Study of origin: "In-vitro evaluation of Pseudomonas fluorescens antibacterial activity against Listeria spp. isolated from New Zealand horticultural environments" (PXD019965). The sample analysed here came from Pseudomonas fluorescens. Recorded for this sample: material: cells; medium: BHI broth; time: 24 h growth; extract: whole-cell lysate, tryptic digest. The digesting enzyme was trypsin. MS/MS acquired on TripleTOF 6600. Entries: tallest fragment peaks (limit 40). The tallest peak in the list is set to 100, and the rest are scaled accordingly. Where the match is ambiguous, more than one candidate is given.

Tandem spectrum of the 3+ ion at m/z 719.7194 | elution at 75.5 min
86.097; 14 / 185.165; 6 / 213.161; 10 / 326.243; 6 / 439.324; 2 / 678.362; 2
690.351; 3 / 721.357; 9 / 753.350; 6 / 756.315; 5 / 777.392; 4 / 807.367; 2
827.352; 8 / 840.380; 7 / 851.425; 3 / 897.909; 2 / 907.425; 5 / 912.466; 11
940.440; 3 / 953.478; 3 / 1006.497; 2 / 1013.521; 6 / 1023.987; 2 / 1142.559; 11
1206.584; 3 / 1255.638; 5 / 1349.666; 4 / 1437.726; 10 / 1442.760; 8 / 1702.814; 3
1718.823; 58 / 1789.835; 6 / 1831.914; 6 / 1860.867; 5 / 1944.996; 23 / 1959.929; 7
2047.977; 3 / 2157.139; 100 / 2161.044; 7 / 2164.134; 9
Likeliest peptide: IVILPNDHLETPHFEVQR (probable)
Calculated mass: 2156.1378 Da
Mass error: -0.7 ppm
Intensity explained: 67%
Backbone bonds with an ion: 8 of 17
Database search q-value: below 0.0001
Precursor neutral mass: 2156.136 Da
Order taken from the database: I1-V2, P5-H8, P12-H13, F14-R18
Peak identities: y5 (678.362), y7 (912.466), y8 (1013.521), y9 (1142.559), y10 (1255.638), y14 (1718.823), y15 (1831.914), y16 (1944.996), b2 (213.161), b3 (326.243), b4 (439.324), a2 (185.165), precursor (2157.139), imm. L/I (86.097)
Likely also present: LSVASTDHPLQALAEDYSSR (3+), giving y6 (756.315), y7 (827.352), y8 (940.440), y12 (1349.666), y15 (1702.814), y16 (1789.835), y17 (1860.867), y18 (1959.929)